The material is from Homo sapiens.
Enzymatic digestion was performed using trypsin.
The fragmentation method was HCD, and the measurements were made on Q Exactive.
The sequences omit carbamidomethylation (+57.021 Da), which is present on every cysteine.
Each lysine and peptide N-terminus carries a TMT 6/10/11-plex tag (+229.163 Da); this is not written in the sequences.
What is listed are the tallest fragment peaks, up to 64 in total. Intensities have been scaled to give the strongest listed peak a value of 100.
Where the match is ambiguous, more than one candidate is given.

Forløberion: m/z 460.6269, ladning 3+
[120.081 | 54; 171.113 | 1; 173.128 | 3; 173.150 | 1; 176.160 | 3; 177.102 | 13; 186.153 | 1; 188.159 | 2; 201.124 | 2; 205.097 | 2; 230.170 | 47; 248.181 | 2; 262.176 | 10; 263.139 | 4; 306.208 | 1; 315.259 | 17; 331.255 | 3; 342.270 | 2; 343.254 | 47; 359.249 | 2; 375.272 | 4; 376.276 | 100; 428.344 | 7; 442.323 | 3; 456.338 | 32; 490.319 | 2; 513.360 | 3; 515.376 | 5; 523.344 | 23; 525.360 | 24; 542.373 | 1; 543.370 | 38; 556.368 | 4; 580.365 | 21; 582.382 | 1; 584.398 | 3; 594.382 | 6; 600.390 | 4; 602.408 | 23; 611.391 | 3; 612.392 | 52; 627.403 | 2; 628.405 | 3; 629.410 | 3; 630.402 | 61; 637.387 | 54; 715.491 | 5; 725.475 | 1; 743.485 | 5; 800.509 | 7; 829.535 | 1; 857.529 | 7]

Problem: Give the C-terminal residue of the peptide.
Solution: K (lysine).

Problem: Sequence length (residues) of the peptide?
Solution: 9 amino acid residues.

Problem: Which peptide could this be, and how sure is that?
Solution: LLSSLGGFK, 99%

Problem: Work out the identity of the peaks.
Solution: 120.08: immonium F | 171.11: internal LG | 173.13: internal LS-CO | 177.10: internal GF-CO | 201.12: internal LS | 205.10: internal GF | 230.17: whole tag | 262.18: y2++ | 315.26: a1+ | 343.25: b1+ | 359.25: y1-NH3+ | 376.28: y1+ | 428.34: a2+ | 456.34: b2+ | 515.38: a3+ | 523.34: y2+ | 525.36: b3-H2O+ | 543.37: b3+ | 580.37: y3+ | 602.41: a4+ | 612.39: b4-H2O+ | 630.40: b4+ | 637.39: y4+ | 715.49: a5+ | 725.48: b5-H2O+ | 743.49: b5+ | 800.51: b6+ | 829.54: a7+ | 857.53: b7+

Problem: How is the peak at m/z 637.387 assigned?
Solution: The ion at m/z 637.387 is y4+, corresponding to the last 4 residues (GGFK), charge 1+.